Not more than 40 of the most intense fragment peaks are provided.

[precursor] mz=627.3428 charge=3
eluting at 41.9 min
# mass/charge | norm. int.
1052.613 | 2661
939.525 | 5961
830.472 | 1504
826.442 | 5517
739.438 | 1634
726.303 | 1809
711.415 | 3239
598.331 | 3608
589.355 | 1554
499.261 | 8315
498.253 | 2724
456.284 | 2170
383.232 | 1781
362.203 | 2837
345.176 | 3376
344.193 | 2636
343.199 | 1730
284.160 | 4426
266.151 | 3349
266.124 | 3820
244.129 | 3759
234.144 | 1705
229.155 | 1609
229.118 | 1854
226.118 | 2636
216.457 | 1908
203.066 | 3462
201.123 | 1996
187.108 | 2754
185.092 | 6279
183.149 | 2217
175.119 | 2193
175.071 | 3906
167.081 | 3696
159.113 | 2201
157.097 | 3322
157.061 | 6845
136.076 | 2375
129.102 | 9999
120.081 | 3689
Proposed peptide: SDPSVVDKIIDIVHQSK 99%
Modified residues: none | Elemental formula: C82H138N22O28 | Calculated mass: 1879.0051 Da | Precursor error: +0.8 ppm | Matched intensity: 56% | Backbone bonds with an ion: 9 of 16 | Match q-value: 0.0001 | Observed mass: 1879.007 Da | Termini: one end was not made by the enzyme | Order taken from the database: S1-D2, P3-K8, S16-K17
Fragment annotation:
129.10 y(1)-H2O
175.07 a(2)
203.07 b(2)
234.14 y(2)
266.15 int PSV-H2O
284.16 int PSV
343.20 int VDK
344.19 y(3)-H2O
345.18 y(3)-NH3
362.20 y(3)
383.23 int PSVV
456.28 int VDKI
498.25 int PSVVD
499.26 y(4)
598.33 y(5)
711.42 y(6)
826.44 y(7)
830.47 y(15)-H2O^2
939.53 y(8)
1052.61 y(9)

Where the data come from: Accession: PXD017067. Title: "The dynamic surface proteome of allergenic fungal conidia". The sample: organism: Alternaria alternata; material: resting conidia. Peptides were produced with trypsin as the protease. Measurements were performed with Q Exactive as the instrument.